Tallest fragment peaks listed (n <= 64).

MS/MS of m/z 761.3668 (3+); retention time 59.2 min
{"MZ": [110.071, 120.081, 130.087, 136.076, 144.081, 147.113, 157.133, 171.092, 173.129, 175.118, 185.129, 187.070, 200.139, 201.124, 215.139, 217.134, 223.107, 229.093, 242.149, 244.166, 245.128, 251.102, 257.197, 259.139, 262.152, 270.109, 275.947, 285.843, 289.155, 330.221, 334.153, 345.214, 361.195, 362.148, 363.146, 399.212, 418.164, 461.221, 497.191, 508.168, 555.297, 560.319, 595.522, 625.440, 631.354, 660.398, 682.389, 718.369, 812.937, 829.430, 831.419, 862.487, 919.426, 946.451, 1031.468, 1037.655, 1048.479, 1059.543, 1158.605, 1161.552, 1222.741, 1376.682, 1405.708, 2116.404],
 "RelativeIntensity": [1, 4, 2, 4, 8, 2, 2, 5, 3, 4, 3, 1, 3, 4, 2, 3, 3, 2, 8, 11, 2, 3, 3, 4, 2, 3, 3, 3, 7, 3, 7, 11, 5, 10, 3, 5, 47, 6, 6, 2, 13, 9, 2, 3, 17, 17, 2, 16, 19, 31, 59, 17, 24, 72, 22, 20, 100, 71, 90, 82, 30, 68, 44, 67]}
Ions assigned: 175.118 y1 +R | 262.152 y2 +S | 399.212 y3 +H | 555.297 y5 +GV | 718.369 y6 +Y | 919.426 y8 +SN | 1048.479 y9 +E | 1161.552 y10 +I | 1405.708 y12 +PF | 251.102 b2 +YS | 245.128 y2-NH3 | 1031.468 y9-NH3 | 223.107 a2 | 270.109 GDP internal | 110.071 H immonium | 120.081 F immonium | 136.076 Y immonium
Peptide candidates:
1. YSINNLGDPFIESNYGVHSR: almost certain, 99%
Modified residues: none | Error: +1.0 ppm | Intensity explained: 30% | Protein match: Serine decarboxylase (CHLRE_01g038250v5, A0A2K3E765) | Taxon: Chlamydomonas reinhardtii | Order not fixed by the main ion series: Y1-S2, I3-D8, P9-F10, S13-N14, G16-V17

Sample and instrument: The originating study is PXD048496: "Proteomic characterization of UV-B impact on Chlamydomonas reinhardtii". Biological source: Chlamydomonas reinhardtii. Proteolytic enzyme: trypsin. Note that the instrument was Q Exactive HF.